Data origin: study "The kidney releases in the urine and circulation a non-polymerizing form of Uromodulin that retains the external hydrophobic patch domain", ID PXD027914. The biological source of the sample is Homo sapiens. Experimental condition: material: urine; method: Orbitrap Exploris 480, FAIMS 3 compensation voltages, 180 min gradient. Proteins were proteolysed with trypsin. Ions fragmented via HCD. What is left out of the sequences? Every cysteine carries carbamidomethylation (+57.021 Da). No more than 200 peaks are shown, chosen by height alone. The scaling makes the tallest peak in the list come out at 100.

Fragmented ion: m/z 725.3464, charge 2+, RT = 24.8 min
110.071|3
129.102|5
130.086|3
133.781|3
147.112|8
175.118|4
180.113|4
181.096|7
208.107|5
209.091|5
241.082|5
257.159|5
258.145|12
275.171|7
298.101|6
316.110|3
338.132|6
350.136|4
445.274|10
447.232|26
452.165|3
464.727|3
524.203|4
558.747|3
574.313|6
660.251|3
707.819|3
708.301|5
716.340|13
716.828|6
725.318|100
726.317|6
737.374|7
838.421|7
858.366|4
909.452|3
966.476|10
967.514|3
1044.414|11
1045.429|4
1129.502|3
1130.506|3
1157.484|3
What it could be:
1) QPEEGATYEGIQK | 0.99
Formula: C62H96N16O24
Theoretical neutral mass: 1448.6783 Da
Intensity explained: 43%
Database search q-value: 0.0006
Neutral mass: 1448.678 Da
Residues the ladder does not order: Q1-E4, G10-I11
Explained peaks:
y1-H2O	129.10
y1-NH3	130.09
y1	147.11
b2-H2O	208.11
b2-NH3	209.09
y2-H2O	257.16
y2-NH3	258.15
y2	275.17
internal EEG-H2O	298.10
internal EEG	316.11
b3-NH3	338.13
y4	445.27
b5-NH3	524.20
y5	574.31
prec-H2O^2	716.34
prec-NH3^2	716.83
y6	737.37
y7	838.42
b8-H2O	858.37
y8	909.45
y9	966.48
b10-H2O	1044.41
b11-H2O	1157.48